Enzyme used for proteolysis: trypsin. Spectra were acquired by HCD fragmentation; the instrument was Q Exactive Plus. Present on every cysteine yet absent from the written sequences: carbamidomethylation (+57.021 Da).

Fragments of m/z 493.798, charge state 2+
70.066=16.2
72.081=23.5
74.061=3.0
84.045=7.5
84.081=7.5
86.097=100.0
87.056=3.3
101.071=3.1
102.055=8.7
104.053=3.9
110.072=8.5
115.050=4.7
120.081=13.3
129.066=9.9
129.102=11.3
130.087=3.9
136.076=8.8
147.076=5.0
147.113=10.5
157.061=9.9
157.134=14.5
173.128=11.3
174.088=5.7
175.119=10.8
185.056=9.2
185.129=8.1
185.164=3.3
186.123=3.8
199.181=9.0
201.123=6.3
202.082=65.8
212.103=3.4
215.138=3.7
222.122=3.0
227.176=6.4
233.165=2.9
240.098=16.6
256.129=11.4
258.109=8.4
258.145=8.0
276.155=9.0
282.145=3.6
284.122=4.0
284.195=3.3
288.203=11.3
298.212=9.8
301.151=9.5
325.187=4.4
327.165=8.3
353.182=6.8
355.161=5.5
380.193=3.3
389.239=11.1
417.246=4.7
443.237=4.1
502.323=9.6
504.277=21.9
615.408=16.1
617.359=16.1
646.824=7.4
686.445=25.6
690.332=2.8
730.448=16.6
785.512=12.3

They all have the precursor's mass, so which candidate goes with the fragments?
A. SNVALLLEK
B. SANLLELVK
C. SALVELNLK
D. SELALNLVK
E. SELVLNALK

Chosen: A (SNVALLLEK). b and y ion matches: 9 for A, 1 for B, 1 for C, 1 for D and 1 for E.

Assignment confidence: very high
Peak identities: 72.081: imm(V), 84.045: imm(E-H2O), 84.081: imm(K-NH3), 86.097: imm(L/I), 87.056: imm(N), 102.055: imm(E), 129.102: y1-H2O, 130.087: y1-NH3, 147.113: y1, 157.134: internal-AL-CO, 174.088: a2, 185.056: b2-NH3, 185.129: internal-AL, 199.181: internal-LL-CO, 202.082: b2, 227.176: internal-LL, 258.145: y2-H2O, 276.155: y2, 284.122: b3-NH3, 284.195: internal-VAL, 298.212: internal-ALL, 301.151: b3, 355.161: b4-NH3, 389.239: y3, 502.323: y4, 615.408: y5, 686.445: y6, 785.512: y7